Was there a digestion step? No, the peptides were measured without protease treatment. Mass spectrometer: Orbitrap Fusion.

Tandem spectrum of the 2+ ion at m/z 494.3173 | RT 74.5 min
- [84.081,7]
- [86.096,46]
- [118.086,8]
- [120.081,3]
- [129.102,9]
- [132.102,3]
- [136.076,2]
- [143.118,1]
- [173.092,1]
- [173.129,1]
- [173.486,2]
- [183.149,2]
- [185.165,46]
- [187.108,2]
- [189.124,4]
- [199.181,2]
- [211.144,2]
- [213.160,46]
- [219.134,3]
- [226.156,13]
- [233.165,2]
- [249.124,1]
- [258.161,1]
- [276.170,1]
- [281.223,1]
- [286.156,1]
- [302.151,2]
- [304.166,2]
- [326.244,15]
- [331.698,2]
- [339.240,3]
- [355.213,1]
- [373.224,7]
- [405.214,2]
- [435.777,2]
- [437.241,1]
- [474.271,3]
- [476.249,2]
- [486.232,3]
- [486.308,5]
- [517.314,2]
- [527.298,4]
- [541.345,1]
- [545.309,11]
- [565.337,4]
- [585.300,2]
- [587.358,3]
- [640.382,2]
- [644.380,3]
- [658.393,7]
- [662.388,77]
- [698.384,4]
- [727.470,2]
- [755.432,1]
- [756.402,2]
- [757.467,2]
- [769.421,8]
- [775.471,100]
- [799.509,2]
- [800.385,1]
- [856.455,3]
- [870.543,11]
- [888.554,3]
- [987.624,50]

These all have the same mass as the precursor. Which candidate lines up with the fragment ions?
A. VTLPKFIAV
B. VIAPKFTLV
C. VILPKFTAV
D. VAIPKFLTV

It is C, VILPKFTAV. Matched b and y ions per candidate: 6 for A, 7 for B, 13 for C and 5 for D.

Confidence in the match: 99%
Fragment assignments:
mz,ion
84.081,immonium K-NH3
86.096,immonium L/I
118.086,y1
120.081,immonium F
173.092,int(TA)
183.149,int(LP-CO)
185.165,a2
189.124,y2
211.144,int(LP)
213.160,b2
226.156,int(PK)
249.124,int(FT)
276.170,int(KF)
326.244,b3
331.698,y6^2
339.240,int(LPK)
373.224,int(PKF)
435.777,b8^2
437.241,y4
474.271,int(PKFT)
486.308,int(LPKF)
545.309,int(PKFTA)
565.337,y5
644.380,y6-H2O
662.388,y6
757.467,y7-H2O
775.471,y7
799.509,b7
870.543,b8
888.554,y8
987.624,precursor
Likely interfering peptide: RVDDVLASL, 2+, precursor 494.28. Ions: y1 132.102, y2 219.134, b4 486.232, b5 585.300, b6 698.384, b7 769.421, b8 856.455